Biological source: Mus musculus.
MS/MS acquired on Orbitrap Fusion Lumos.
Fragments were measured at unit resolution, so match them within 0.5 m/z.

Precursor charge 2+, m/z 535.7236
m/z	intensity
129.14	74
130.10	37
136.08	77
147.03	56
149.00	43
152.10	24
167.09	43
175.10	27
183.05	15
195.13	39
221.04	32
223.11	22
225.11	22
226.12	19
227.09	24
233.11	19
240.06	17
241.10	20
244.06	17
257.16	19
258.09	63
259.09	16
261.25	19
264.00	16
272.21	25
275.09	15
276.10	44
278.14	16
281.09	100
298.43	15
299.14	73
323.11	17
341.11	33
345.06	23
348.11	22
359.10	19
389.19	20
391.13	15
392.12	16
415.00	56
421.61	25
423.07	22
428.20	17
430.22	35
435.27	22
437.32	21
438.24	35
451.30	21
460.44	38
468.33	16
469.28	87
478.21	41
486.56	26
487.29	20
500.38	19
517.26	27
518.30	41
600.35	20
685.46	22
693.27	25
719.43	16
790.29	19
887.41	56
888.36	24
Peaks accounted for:
| m/z | ion |
|---|---|
| 147.03 | y1 +K |
| 276.10 | y2 +E |
| 391.13 | y3 +D |
| 478.21 | y4 +S |
| 693.27 | y6 +SQ |
| 790.29 | y7 +P |
| 281.09 | b2 +IS[Phospho] |
| 129.14 | y1-H2O |
| 430.22 | y8-H3PO4^2 |
| 183.05 | b2-H3PO4 |
First choice: IS[Phospho]PSQSDEK, probability 0.99
Intensity explained: 22%
Backbone bonds with an ion: 6 of 8
Protein match: Zinc finger protein 521 (Znf521, Q6KAS7)
Species: Mus musculus
Observed mass: 1069.433 Da